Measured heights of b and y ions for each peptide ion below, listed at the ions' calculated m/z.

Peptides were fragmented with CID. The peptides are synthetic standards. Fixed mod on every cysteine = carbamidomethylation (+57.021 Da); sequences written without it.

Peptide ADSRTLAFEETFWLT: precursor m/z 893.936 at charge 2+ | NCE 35
1667.8064 / 1 [b14+]; 1554.7223 / 110 [b13+]; 1513.7686 / 1 [y12+]; 1368.6431 / 305 [b12+]; 1357.6675 / 5 [y11+]; 1256.6198 / 9 [y10+]
1221.5746 / 120 [b11+]; 1143.5356 / 28 [y9+]; 1120.5270 / 123 [b10+]; 1072.4985 / 68 [y8+]; 991.4843 / 156 [b9+]; 925.4302 / 57 [y7+]
862.4418 / 235 [b8+]; 858.4174 / 10 [y14++]; 834.4069 / 999 [b14++]; 800.9039 / 33 [y13++]; 796.3876 / 46 [y6+]; 777.8648 / 640 [b13++]
757.3879 / 18 [y12++]; 715.3734 / 153 [b7+]; 684.8251 / 95 [b12++]; 667.3450 / 37 [y5+]; 644.3362 / 88 [b6+]; 611.2910 / 19 [b11++]
566.2973 / 28 [y4+]; 531.2521 / 20 [b5+]; 496.2458 / 1 [b9++]; 430.2045 / 18 [b4+]; 419.2289 / 55 [y3+]; 358.1903 / 1 [b7++]
274.1034 / 1 [b3+]

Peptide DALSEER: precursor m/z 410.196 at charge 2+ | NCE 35
704.3574 / 10 [y6+]; 645.2726 / 61 [b6+]; 633.3203 / 439 [y5+]; 520.2361 / 801 [y4+]; 516.2300 / 43 [b5+]; 433.2041 / 110 [y3+]
387.1874 / 999 [b4+]; 352.6823 / 58 [y6++]; 317.1638 / 197 [y5++]; 304.1616 / 96 [y2+]; 300.1554 / 351 [b3+]; 187.0713 / 234 [b2+]
175.1190 / 133 [y1+]

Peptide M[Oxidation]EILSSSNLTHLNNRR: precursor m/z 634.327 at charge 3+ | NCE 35
1311.6876 / 1 [y11+]; 1092.5242 / 1 [b10+]; 1023.5806 / 1 [y8+]; 991.4765 / 1 [b9+]; 910.4966 / 1 [y7+]; 878.3924 / 10 [b8+]
877.4688 / 62 [y15++]; 863.9307 / 5 [b15++]; 812.9475 / 578 [y14++]; 809.4489 / 2 [y6+]; 764.3495 / 1 [b7+]; 756.4055 / 999 [y13++]
728.8586 / 2 [b13++]; 699.8635 / 503 [y12++]; 677.3174 / 3 [b6+]; 672.3900 / 1 [y5+]; 671.8372 / 1 [b12++]; 656.3475 / 112 [y11++]
615.2952 / 11 [b11++]; 612.8314 / 401 [y10++]; 590.2854 / 16 [b5+]; 569.3154 / 14 [y9++]; 559.3059 / 8 [y4+]; 512.2939 / 4 [y8++]
503.2534 / 45 [b4+]; 455.7519 / 5 [y7++]; 445.2630 / 1 [y3+]; 405.2281 / 5 [y6++]; 390.1693 / 219 [b3+]; 336.6986 / 1 [y5++]
331.2201 / 2 [y2+]; 280.1566 / 4 [y4++]; 277.0853 / 74 [b2+]; 223.1351 / 1 [y3++]

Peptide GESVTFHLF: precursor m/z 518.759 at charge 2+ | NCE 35
871.4308 / 147 [b8+]; 850.4457 / 640 [y7+]; 763.4138 / 192 [y6+]; 758.3468 / 128 [b7+]; 664.3453 / 999 [y5+]; 621.2878 / 60 [b6+]
563.2977 / 373 [y4+]; 490.2478 / 32 [y8++]; 474.2195 / 132 [b5+]; 436.2191 / 39 [b8++]; 425.7265 / 146 [y7++]; 416.2292 / 474 [y3+]
382.2105 / 2 [y6++]; 379.6770 / 3 [b7++]; 373.1718 / 158 [b4+]; 332.6763 / 3 [y5++]; 282.1525 / 1 [y4++]; 279.1703 / 104 [y2+]
274.1034 / 103 [b3+]; 187.0713 / 237 [b2+]; 166.0863 / 59 [y1+]

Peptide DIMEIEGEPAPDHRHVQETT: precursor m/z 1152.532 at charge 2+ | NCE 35
1944.9047 / 4 [y17+]; 1826.8490 / 20 [b16+]; 1815.8621 / 10 [y16+]; 1727.7806 / 13 [b15+]; 1702.7780 / 42 [y15+]; 1590.7217 / 46 [b14+]
1573.7354 / 140 [y14+]; 1516.7139 / 19 [y13+]; 1434.6206 / 49 [b13+]; 1387.6713 / 714 [y12+]; 1297.5616 / 26 [b12+]; 1290.6185 / 27 [y11+]
1219.5814 / 324 [y10+]; 1182.5347 / 7 [b11+]; 1122.5287 / 151 [y9+]; 1095.0182 / 82 [y19++]; 1085.4819 / 181 [b10+]; 1014.4448 / 15 [b9+]
1007.5017 / 999 [y8+]; 977.9575 / 38 [b17++]; 917.3921 / 233 [b8+]; 913.9282 / 46 [b16++]; 908.4346 / 152 [y16++]; 870.4428 / 221 [y7+]
851.8926 / 24 [y15++]; 795.8645 / 10 [b14++]; 788.3495 / 182 [b7+]; 787.3713 / 264 [y14++]; 731.3280 / 63 [b6+]; 714.3417 / 113 [y6+]
694.3393 / 147 [y12++]; 610.2944 / 32 [y10++]; 602.2854 / 81 [b5+]; 577.2828 / 19 [y5+]; 489.2014 / 126 [b4+]; 478.2144 / 17 [y4+]
360.1588 / 15 [b3+]; 350.1558 / 4 [y3+]

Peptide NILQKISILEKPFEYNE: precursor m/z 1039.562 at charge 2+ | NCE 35
1850.9899 / 27 [y15+]; 1817.0208 / 27 [b15+]; 1737.9058 / 58 [y14+]; 1653.9574 / 105 [b14+]; 1609.8472 / 180 [y13+]; 1524.9148 / 96 [b13+]
1481.7522 / 433 [y12+]; 1377.8464 / 28 [b12+]; 1368.6682 / 900 [y11+]; 1281.6361 / 525 [y10+]; 1280.7937 / 557 [b11+]; 1168.5521 / 817 [y9+]
1152.6987 / 532 [b10+]; 1055.4680 / 257 [y8+]; 1023.6561 / 289 [b9+]; 982.5406 / 23 [y16++]; 966.0355 / 398 [b16++]; 926.4254 / 999 [y7+]
910.5720 / 429 [b8+]; 869.4565 / 42 [y14++]; 827.4824 / 90 [b14++]; 805.4272 / 58 [y13++]; 798.3304 / 983 [y6+]; 797.4880 / 185 [b7+]
741.3798 / 21 [y12++]; 710.4559 / 548 [b6+]; 701.2777 / 29 [y5+]; 689.4268 / 6 [b12++]; 641.3217 / 10 [y10++]; 597.3719 / 95 [b5+]
554.2093 / 91 [y4+]; 528.2377 / 5 [y8++]; 512.3317 / 7 [b9++]; 469.2769 / 90 [b4+]; 425.1667 / 101 [y3+]; 341.2183 / 108 [b3+]